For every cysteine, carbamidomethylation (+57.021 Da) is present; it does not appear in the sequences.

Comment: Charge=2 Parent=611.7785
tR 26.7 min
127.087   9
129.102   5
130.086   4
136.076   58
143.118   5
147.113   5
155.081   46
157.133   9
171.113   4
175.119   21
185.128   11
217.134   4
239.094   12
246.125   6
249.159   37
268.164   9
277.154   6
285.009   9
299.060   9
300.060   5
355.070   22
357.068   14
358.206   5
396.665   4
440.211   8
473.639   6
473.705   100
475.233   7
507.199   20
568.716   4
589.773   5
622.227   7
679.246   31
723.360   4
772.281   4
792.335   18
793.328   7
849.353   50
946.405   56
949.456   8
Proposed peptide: IYPGLGDCGDR [confident]
Modified residues: only the fixed ones | Calculated monoisotopic mass: 1221.5448 Da | Mass error: -1.9 ppm | Bond coverage: 7 of 10 | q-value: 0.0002 | Observed mass: 1221.542 Da | Peptide ends: one end was not made by the enzyme | Stretches of unproven order: I1-Y2, C8-D10
Explained peaks: 175.12 [y1+], 507.20 [y4+], 622.23 [y5+], 679.25 [y6+], 792.34 [y7+], 396.67 [y7++], 849.35 [y8+], 946.41 [y9+], 473.71 [y9++], 277.15 [b2+], 249.16 [a2+], 127.09 [int(PG-CO)], 143.12 [int(GL-CO)], 155.08 [int(PG)], 171.11 [int(GL)], 268.16 [int(PGL)], 440.21 [int(PGLGD)], 136.08 [Y immonium]

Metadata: The peptides result from digestion with trypsin. Spectra were acquired by HCD fragmentation; the instrument was Q Exactive HF.